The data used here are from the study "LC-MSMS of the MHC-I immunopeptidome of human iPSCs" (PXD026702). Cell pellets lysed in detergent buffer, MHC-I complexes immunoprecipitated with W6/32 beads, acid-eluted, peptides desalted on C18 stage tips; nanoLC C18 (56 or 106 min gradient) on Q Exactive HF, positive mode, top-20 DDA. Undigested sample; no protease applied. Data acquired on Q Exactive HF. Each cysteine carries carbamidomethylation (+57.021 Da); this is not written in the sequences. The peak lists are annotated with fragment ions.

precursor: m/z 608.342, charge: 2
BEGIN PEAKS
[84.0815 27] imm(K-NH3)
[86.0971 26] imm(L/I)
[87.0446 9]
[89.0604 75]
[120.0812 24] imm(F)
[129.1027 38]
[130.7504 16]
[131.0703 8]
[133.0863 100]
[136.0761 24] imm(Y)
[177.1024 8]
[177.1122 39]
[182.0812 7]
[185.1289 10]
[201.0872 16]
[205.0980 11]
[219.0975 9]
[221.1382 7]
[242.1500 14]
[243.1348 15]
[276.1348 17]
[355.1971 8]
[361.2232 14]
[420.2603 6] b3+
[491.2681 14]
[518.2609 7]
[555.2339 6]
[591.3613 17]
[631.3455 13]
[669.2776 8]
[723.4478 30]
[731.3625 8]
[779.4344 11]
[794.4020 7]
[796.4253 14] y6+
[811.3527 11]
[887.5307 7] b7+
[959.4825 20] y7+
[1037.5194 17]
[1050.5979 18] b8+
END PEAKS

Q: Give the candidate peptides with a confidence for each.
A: KKYPEKLYF, probability 99%

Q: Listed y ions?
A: y6 and y7.

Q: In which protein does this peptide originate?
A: Mediator of RNA polymerase II transcription subunit 23 (MED23, Q9ULK4), residues 926 to 934.